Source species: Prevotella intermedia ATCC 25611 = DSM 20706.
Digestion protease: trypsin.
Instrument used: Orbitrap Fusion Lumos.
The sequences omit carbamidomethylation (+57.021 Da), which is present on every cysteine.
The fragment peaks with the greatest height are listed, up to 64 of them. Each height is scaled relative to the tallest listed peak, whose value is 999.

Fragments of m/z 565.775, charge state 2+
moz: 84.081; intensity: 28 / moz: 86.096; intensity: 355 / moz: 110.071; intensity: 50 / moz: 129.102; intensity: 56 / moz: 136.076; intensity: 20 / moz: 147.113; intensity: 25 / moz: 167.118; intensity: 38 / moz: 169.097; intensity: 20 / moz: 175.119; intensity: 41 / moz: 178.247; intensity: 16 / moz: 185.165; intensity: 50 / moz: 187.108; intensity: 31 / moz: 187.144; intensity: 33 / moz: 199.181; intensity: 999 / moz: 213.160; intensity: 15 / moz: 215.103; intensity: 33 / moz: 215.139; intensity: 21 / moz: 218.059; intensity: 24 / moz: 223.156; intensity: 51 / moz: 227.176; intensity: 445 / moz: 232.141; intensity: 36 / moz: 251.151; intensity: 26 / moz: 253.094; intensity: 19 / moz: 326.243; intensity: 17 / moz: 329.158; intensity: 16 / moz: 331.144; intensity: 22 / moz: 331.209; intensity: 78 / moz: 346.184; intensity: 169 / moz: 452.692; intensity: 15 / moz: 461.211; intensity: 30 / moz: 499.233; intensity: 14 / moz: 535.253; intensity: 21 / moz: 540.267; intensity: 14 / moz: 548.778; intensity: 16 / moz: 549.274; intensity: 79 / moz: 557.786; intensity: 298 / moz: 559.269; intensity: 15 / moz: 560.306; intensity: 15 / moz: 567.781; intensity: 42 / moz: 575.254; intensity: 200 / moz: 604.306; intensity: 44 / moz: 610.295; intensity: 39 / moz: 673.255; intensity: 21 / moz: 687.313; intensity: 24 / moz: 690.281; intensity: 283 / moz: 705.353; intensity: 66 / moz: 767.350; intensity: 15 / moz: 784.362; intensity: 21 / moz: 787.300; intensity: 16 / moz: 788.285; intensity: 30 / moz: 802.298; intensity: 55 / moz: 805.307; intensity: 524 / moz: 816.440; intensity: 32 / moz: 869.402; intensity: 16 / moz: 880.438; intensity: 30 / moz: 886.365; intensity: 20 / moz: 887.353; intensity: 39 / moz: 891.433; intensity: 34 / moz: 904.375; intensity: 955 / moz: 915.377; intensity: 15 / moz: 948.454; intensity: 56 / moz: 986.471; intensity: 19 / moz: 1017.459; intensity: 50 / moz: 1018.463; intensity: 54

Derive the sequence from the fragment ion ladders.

Given a precursor m/z of 565.775 and a charge of 2+, the neutral mass equals 1129.535 Da.

Take water plus a proton (19.018) as the start and read the y series from the C-terminus:
y1 175.119: +156.101 = R
y2 232.141: +57.022 = G
y3 346.184: +114.043 = N
y4 461.211: +115.027 = D
y5 575.254: +114.043 = N
y6 690.281: +115.027 = D
y7 805.307: +115.026 = D
y8 904.375: +99.068 = V
y9 1017.459: +113.084 = L/I
From: last y ion; to: whole peptide (MH+); difference: 113.08 = L/I

b series from the N-terminal end, starting value H+ (1.007):
b2 227.176: +226.169 = perhaps L/I + L/I
b3 326.243: +99.067 = V

The sequence assigned to this spectrum is LIVDDNDNGR, and its computed mass is 1129.536 Da. The masses do not tell L from I, so that choice is not read from the ladders.

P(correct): 0.99
Peak labels: L/I immonium at 86.096; y1 at 175.119; IV-CO internal at 185.165; VD-CO internal at 187.108; a2 at 199.181; IV internal at 213.160; VD internal at 215.103; b2 at 227.176; y2 at 232.141; b3 at 326.243; y3-NH3 at 329.158; y3 at 346.184; y8(2+) at 452.692; y4 at 461.211; y5 at 575.254; y6-NH3 at 673.255; y6 at 690.281; b7-H2O at 767.350; y7-H2O at 787.300; y7-NH3 at 788.285; y7 at 805.307; y8-H2O at 886.365; y8-NH3 at 887.353; y8 at 904.375; y9 at 1017.459; y9 iso1 at 1018.463